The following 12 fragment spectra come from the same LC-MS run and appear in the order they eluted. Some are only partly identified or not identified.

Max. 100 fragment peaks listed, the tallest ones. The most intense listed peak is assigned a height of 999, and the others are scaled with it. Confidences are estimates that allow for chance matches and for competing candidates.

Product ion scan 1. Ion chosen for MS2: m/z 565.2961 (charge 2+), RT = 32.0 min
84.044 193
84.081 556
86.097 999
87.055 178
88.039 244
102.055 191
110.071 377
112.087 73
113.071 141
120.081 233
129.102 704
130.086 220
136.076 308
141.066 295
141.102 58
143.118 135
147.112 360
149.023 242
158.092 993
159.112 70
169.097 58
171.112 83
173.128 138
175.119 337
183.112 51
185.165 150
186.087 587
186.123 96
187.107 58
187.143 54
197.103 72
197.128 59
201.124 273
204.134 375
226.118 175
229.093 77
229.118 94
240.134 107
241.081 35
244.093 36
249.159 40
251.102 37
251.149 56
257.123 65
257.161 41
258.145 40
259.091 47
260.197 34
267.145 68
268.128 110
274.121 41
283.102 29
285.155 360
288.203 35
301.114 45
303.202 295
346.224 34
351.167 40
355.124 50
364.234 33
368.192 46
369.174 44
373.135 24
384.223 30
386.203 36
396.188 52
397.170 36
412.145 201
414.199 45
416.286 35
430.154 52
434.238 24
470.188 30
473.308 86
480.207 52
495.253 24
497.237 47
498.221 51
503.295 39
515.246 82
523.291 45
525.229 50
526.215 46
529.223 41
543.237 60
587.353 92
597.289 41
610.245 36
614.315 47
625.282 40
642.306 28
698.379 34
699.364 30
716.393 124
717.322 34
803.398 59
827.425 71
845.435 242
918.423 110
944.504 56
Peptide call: NAVEENGLVGK 99%
Identified fragments: y1 = 147.112; y2 = 204.134; y3 = 303.202; y4 = 416.286; y5 = 473.308; y6 = 587.353; y7 = 716.393; y8 = 845.435; y9 = 944.504; b2 = 186.087; b3 = 285.155; b4 = 414.199; b5 = 543.237; y1-H2O = 129.102; y1-NH3 = 130.086; y2-H2O = 186.123; y2-NH3 = 187.107; y7-H2O = 698.379; y7-NH3 = 699.364; y8-H2O = 827.425; b3-H2O = 267.145; b3-NH3 = 268.128; b4-H2O = 396.188; b4-NH3 = 397.170; b5-H2O = 525.229; b5-NH3 = 526.215; a1 = 87.055; a2 = 158.092; a3 = 257.161; a4 = 386.203; a5 = 515.246; int AV-CO = 143.118; int AV = 171.112; int VE-CO = 201.124; int VE = 229.118; int EE-H2O = 241.081; int EN = 244.093; int EE = 259.091; int ENG-H2O = 283.102; int ENG = 301.114; int EEN-H2O = 355.124; int EEN = 373.135; int NGLV = 384.223; int EENG = 430.154; imm E-H2O = 84.044; imm K-NH3 = 84.081; imm L/I = 86.097; imm E = 102.055

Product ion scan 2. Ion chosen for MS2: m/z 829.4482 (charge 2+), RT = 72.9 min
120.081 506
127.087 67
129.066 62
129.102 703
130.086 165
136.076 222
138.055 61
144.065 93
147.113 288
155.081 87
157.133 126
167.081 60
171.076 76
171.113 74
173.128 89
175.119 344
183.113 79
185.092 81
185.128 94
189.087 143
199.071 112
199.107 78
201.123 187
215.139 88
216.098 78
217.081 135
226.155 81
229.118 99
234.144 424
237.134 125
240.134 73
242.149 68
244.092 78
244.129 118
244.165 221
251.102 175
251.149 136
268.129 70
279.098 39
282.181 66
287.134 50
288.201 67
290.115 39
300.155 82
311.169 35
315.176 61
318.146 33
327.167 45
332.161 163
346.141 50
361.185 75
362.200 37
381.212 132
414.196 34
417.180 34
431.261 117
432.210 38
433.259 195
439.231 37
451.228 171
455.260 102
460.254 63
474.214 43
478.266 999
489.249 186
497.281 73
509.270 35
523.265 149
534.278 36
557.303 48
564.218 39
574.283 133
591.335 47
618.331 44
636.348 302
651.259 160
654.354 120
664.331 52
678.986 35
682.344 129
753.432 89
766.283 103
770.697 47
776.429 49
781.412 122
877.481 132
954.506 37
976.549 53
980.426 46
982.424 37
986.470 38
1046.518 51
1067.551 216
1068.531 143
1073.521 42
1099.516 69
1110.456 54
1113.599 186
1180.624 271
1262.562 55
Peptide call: DKSTIHVTANIPFSK 98%
Identified fragments: y1 = 147.113; y2 = 234.144; y3 = 381.212; y4 = 478.266; y7 = 776.429; y8 = 877.481; y9 = 976.549; y10 = 1113.599; y10^2 = 557.303; b2 = 244.129; b4 = 432.210; b6 = 682.344; b7 = 781.412; b10 = 1067.551; b10^2 = 534.278; b11 = 1180.624; y1-H2O = 129.102; y1-NH3 = 130.086; y4-H2O = 460.254; b4-H2O = 414.196; b6-H2O = 664.331; a6 = 654.354; int TAN = 287.134; int PFS = 332.161; int STIH = 439.231; imm F = 120.081

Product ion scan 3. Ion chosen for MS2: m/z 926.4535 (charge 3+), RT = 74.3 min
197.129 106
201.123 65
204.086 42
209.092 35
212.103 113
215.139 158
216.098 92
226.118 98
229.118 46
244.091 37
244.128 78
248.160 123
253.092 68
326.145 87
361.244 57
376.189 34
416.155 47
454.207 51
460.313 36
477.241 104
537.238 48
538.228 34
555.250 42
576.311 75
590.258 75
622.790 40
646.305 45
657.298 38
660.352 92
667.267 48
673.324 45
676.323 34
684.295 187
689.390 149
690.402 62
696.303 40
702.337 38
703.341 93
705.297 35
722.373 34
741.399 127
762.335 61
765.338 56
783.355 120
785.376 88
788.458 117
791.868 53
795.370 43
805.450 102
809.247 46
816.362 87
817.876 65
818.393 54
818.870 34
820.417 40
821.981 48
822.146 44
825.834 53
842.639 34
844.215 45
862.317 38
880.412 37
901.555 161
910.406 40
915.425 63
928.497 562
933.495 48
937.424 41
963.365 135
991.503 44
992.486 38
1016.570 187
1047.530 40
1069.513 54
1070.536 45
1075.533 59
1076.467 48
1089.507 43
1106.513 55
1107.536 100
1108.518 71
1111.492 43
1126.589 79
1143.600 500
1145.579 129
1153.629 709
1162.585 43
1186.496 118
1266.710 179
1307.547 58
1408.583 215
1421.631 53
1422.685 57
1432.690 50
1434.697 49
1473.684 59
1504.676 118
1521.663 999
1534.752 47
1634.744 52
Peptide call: ITTDKTTTEDHYDIPNNQTEVLTK 90%
Identified fragments: y2 = 248.160; y3 = 361.244; y4 = 460.313; y6 = 690.402; y10 = 1143.600; y13 = 1534.752; b2 = 215.139; b6 = 660.352; b9 = 991.503; b10 = 1106.513; b13 = 1521.663; b14 = 1634.744; b14^2 = 817.876; y10-NH3 = 1126.589; b2-H2O = 197.129; b10-NH3 = 1089.507; int PNN = 326.145; int DHY = 416.155; int PNNQT = 555.250; int PNNQTE = 684.295

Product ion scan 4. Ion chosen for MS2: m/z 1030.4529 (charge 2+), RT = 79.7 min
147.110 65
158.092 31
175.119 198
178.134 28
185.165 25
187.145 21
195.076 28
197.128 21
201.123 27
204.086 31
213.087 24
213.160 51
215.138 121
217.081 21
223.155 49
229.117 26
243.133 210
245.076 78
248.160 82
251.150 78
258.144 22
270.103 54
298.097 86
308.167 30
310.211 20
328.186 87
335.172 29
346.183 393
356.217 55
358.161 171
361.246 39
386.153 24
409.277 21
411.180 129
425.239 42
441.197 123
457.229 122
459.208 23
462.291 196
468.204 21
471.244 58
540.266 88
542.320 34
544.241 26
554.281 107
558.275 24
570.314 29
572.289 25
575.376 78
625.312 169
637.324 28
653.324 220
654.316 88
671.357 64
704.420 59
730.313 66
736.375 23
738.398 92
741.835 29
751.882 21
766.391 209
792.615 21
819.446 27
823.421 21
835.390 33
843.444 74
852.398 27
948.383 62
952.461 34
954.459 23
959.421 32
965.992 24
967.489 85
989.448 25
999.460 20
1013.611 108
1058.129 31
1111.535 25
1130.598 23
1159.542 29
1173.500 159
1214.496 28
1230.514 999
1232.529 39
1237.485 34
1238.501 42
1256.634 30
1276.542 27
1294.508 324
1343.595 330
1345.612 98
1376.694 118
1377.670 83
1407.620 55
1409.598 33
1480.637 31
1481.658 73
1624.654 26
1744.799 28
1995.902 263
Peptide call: LEIC[+57.0215]HLGPQSM[+15.9949]GEMDGNR 70% or LEIC[+57.0215]HLGPQSMGEM[+15.9949]DGNR 20%
Positional isomers that this scan does not fully resolve.
Identified fragments for the leading candidate: y1 = 175.119; y3 = 346.183; y11 = 1237.485; y12 = 1294.508; b2 = 243.133; b3 = 356.217; b6 = 766.391; b7 = 823.421; y1-NH3 = 158.092; y9-CH4SO = 948.383; y11-CH4SO = 1173.500; y12-CH4SO = 1230.514; y13-CH4SO = 1343.595; a2 = 215.138; a6 = 738.398; int IC[+57.0215]H = 411.180; int C[+57.0215]HLG = 468.204

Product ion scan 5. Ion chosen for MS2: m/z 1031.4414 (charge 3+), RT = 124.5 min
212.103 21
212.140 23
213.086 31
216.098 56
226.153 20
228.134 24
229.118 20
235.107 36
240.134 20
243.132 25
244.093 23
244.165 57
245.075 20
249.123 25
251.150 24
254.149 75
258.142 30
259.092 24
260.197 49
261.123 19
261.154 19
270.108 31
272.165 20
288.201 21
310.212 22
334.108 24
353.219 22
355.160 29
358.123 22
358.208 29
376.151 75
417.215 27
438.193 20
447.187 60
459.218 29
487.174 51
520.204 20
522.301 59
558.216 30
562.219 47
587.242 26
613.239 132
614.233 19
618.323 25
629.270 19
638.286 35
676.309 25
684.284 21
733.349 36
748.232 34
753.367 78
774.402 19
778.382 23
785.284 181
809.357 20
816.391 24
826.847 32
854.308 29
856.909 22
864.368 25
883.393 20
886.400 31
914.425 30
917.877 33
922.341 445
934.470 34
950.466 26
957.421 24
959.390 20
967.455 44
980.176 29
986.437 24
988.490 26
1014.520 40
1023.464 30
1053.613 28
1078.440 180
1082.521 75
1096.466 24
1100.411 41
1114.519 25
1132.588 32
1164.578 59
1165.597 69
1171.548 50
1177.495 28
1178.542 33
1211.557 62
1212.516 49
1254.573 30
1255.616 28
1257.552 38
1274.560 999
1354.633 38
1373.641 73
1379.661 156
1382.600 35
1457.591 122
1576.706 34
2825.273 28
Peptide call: KTQPYDAYEDMDFDVPVGVHGDC[+57.0215]YDR 99%
Identified fragments: y4 = 613.239; y6 = 785.284; y7 = 922.341; y9 = 1078.440; y10 = 1177.495; y11 = 1274.560; y12 = 1373.641; b3 = 358.208; b4^2 = 228.134; b5 = 618.323; b6 = 733.349; b8 = 967.455; b12 = 1457.591; y11-NH3 = 1257.552; y11-NH3^2 = 629.270; y14-H2O^2 = 809.357; b2-H2O = 212.140; int AY = 235.107; int ED = 245.075; int PVG = 254.149; int PY = 261.123; int VPVG = 353.219; int PYD = 376.151; int PYDA = 447.187

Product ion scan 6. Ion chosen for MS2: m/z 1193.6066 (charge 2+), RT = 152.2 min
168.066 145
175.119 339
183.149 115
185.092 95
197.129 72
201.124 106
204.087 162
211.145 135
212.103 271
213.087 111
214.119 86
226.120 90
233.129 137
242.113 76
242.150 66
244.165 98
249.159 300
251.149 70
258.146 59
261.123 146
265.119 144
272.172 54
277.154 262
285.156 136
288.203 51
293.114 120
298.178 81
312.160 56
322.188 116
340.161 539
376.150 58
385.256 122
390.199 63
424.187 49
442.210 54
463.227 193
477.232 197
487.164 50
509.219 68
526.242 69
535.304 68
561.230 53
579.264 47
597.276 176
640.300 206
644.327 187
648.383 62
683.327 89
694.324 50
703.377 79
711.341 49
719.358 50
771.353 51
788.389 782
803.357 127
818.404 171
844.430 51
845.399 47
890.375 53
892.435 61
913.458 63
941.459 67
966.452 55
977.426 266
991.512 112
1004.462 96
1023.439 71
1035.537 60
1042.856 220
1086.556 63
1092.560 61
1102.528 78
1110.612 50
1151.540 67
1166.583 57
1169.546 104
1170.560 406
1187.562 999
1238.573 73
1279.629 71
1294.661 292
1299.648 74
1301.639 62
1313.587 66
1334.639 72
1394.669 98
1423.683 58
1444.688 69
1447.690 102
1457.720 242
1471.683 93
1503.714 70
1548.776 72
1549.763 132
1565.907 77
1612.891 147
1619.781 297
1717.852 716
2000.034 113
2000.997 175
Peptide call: LKPNQWATFLPISSYYSNEK 99%
Identified fragments: y3 = 390.199; y4 = 477.232; y5 = 640.300; y6 = 803.357; y7 = 890.375; y8 = 977.426; y10 = 1187.562; y12 = 1447.690; y13 = 1548.776; y14 = 1619.781; b9 = 1086.556; y2-H2O = 258.146; y10-H2O = 1169.546
Likely also present: YIYETPYYTTTYSNIEPIR (2+), giving y1 = 175.119; b2 = 277.154; y2 = 288.203; y3 = 385.256; y11 = 1294.661; y12 = 1457.720; y14 = 1717.852

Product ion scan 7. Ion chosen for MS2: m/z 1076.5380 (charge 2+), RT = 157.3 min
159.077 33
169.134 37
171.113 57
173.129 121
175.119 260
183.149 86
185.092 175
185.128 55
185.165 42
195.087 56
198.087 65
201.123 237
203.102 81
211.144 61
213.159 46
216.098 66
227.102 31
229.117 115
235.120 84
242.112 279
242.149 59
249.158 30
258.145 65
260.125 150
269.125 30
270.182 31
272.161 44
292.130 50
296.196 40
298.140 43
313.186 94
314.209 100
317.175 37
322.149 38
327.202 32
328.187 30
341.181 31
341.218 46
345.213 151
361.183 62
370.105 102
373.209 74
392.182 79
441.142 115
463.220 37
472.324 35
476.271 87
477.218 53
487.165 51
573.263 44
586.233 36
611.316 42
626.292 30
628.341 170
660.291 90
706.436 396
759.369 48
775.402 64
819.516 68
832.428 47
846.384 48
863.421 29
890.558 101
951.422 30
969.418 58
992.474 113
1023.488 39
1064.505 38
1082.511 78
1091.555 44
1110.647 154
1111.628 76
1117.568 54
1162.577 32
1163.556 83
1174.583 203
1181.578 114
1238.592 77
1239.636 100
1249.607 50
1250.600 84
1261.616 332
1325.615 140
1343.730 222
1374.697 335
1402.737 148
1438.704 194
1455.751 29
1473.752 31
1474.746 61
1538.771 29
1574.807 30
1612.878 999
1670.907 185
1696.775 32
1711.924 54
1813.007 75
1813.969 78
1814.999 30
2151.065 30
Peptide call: SLLAAGNFESAVEQC[+57.0215]VSLEK 90%
Identified fragments: y4 = 476.271; y7 = 863.421; y8 = 992.474; y9 = 1091.555; y10 = 1162.577; y11 = 1249.607; y15 = 1696.775; b2 = 201.123; b3 = 314.209; y2-H2O = 258.145; b3-H2O = 296.196; a2 = 173.129

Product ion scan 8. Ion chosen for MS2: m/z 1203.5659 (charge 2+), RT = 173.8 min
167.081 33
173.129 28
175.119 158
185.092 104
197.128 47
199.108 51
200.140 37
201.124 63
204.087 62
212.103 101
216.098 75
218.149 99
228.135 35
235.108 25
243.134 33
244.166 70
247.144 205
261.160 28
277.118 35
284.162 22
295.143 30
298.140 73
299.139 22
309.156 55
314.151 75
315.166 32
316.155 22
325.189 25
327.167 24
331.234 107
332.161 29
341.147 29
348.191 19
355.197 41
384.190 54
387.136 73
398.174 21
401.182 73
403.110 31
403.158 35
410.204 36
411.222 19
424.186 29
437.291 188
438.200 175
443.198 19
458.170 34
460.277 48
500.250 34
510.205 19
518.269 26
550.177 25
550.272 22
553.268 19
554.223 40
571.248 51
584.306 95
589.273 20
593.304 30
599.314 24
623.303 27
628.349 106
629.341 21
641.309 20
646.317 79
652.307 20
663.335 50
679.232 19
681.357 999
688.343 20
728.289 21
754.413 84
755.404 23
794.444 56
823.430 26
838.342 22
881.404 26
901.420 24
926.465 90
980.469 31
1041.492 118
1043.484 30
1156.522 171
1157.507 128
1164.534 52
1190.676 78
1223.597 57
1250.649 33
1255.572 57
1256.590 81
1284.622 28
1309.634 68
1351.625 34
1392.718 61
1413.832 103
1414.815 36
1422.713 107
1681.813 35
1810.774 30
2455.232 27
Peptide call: VFLSNTNDM[+15.9949]LVDDGDFFEIAK 90%
Identified fragments: y2 = 218.149; y3 = 331.234; y4 = 460.277; y6 = 754.413; y8 = 926.465; y9 = 1041.492; y10 = 1156.522; y11 = 1255.572; b2 = 247.144; y2-H2O = 200.140; y2-NH3 = 201.124; y12-NH3 = 1351.625

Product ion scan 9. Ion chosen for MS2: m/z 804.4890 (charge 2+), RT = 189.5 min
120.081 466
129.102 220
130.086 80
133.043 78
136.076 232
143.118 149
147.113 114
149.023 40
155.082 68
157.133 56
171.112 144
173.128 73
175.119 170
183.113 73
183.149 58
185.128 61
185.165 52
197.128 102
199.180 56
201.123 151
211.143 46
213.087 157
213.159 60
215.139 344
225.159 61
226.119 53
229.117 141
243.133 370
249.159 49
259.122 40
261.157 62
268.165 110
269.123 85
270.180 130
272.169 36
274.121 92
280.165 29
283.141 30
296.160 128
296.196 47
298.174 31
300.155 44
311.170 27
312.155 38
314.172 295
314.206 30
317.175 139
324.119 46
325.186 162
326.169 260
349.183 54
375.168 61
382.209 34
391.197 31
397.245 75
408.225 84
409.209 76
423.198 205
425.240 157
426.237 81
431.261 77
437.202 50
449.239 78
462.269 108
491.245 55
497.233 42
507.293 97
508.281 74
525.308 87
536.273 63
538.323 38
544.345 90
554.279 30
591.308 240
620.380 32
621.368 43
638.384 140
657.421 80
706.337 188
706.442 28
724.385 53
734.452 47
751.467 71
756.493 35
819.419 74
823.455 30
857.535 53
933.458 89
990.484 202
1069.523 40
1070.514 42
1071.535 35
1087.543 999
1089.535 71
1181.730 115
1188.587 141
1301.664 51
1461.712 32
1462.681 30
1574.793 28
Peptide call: ELALPNLTVILIGNK 99%
Identified fragments: y1 = 147.113; y2 = 261.157; y4 = 431.261; y5 = 544.345; y6 = 657.421; y7 = 756.493; y8 = 857.535; y11 = 1181.730; b2 = 243.133; b3 = 314.172; y1-H2O = 129.102; y1-NH3 = 130.086; b3-H2O = 296.160; a2 = 215.139

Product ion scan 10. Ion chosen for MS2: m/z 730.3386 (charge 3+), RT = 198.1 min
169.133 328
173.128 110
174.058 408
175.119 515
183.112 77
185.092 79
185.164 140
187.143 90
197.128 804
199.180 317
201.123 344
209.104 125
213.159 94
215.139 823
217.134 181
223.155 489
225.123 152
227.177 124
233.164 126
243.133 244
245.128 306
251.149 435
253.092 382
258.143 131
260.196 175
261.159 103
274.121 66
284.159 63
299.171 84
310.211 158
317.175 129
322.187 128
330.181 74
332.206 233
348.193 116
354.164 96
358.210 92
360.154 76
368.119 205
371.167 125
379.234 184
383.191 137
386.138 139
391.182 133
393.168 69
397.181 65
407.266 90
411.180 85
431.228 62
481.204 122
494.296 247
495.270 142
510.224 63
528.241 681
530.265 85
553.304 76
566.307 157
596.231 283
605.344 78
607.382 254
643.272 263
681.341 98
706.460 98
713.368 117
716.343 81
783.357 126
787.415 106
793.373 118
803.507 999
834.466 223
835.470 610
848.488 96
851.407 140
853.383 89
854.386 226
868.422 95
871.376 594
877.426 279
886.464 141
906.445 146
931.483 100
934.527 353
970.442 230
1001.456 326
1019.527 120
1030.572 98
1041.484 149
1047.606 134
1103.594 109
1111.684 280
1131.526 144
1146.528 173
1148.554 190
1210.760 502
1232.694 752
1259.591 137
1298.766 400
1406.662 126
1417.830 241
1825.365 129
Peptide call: [+42.0106]-MDPFLHAFFAVDLDHDEK 99%
Identified fragments: y3 = 391.182; y4 = 528.241; y5 = 643.272; y7 = 871.376; y8 = 970.442; y9 = 1041.484; y12 = 1406.662; b1 = 174.058; b3 = 386.138; b6 = 783.357; b7 = 854.386; b8 = 1001.456; y2-H2O = 258.143

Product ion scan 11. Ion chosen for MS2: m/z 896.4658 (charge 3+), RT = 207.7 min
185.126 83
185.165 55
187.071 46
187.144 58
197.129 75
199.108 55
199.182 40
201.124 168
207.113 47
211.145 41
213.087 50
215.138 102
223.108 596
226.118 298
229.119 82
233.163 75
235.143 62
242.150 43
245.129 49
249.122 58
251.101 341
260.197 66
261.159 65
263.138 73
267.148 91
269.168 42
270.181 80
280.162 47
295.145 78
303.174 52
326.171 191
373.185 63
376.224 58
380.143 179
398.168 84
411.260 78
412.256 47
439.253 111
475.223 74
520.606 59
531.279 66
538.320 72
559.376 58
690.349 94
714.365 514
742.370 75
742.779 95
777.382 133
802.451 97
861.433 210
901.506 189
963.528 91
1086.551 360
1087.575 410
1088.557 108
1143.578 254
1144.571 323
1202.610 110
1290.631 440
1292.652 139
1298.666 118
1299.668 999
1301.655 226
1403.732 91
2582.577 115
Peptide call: GSVSPAFTPLDIVIFGPQFPQWQR 90%
Identified fragments: y2 = 303.174; y3^2 = 245.129; y5 = 714.365; y6 = 861.433; y8 = 1086.551; y9 = 1143.578; y10 = 1290.631; y11 = 1403.732; b3-H2O = 226.118; int PLD = 326.171; int PQF = 373.185; int PLDI = 439.253; int PLDIV = 538.320

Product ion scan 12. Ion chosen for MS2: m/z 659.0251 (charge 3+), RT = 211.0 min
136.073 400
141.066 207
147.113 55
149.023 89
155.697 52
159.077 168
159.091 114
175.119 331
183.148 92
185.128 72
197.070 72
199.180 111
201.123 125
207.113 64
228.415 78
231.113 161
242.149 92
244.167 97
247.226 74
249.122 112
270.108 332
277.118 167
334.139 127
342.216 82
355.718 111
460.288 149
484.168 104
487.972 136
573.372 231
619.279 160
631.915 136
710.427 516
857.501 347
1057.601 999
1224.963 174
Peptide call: GTEFEGAIISLFHLLATR 90%
Identified fragments: y1 = 175.119; y4 = 460.288; y5 = 573.372; y6 = 710.427; y6^2 = 355.718; y7 = 857.501; y9 = 1057.601; b2 = 159.077; b2-H2O = 141.066; b3-H2O = 270.108; int AI = 185.128; int IS = 201.123; int GAI = 242.149; int EF-CO = 249.122; int EF = 277.118; int FEG = 334.139

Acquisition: The biological material was derived from Schistosoma mansoni. Digestion enzyme: trypsin.